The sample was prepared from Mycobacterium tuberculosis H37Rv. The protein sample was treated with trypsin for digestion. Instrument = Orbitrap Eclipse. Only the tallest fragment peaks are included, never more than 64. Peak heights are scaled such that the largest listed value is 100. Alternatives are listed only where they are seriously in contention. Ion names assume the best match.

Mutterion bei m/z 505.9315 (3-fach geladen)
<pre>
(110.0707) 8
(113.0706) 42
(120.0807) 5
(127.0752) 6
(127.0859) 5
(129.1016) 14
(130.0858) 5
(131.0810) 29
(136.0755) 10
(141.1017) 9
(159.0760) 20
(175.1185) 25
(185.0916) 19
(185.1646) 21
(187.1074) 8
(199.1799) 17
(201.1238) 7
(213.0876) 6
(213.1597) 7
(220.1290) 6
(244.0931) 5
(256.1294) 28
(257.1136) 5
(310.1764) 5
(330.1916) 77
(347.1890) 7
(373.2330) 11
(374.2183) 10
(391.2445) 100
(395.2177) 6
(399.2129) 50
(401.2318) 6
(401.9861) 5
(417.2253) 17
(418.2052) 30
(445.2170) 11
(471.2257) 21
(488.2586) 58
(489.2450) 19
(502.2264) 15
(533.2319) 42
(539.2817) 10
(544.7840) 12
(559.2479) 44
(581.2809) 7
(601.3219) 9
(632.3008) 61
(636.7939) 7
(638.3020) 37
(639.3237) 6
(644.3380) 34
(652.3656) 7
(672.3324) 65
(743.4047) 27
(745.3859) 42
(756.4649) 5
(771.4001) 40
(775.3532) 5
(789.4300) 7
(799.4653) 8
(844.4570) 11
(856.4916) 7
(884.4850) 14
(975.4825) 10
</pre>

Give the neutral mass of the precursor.
1514.773 Da, calculated as (m/z − 1.00728) × 3.

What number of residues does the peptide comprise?
Its length is 13 residues.

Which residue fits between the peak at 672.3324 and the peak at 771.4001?
Peak-to-peak difference 99.0677; matches valine (V), residue mass 99.0684.

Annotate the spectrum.
175.12: y1, 418.21: y3, 533.23: y4, 632.30: y5, 745.39: y6, 844.46: y7, 502.23: b4, 559.25: b5, 672.33: b6, 771.40: b7, 884.49: b8, 644.34: a6, 743.40: a7, 856.49: a8

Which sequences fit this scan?
#1 RTEDGIVLVDQDR	99%

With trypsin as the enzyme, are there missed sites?
1 skipped, after R1.